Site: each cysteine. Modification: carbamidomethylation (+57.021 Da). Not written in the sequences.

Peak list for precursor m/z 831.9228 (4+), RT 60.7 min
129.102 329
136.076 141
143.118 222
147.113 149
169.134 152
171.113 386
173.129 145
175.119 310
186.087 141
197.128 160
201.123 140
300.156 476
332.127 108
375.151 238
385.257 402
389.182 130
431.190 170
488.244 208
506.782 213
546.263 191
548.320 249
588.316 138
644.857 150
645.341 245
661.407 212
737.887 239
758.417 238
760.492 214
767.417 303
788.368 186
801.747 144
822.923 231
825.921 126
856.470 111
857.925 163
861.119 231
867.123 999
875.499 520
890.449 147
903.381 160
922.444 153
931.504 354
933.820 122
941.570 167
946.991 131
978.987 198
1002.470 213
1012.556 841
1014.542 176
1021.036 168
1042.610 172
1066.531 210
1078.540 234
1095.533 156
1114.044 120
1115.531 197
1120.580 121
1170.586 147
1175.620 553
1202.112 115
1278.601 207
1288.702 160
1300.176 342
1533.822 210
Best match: IKDISLADQGQAQLEWAELHM[Oxidation]PALM[Oxidation]SIQR
Assignment confidence: 90%
PTMs: oxidation on M21 and oxidation on M25; Chemical formula: C144H234N40O46S2; Precursor error: -0.6 ppm; Backbone bonds with an ion: 7 of 28; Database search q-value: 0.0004; Residues the ladder does not order: I1-D8, Q9-Q13, W16-H20, P22-Q28
Assignments:
y8	931.504
y1	175.119
y9	1078.540
y16^2	978.987
y9-64	1014.542
y14^2	857.925
y15^2	922.444
b16-17^2	890.449
y16-64^2	946.991
y14-64^2	825.921
b8	856.470

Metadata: Experimental condition: organism: Metallosphaera javensis; material: whole cells; treatment: none (host monoculture). Proteolysis: trypsin. The peptide ions were fragmented by HCD; the mass spectrometer was Orbitrap Exploris 480.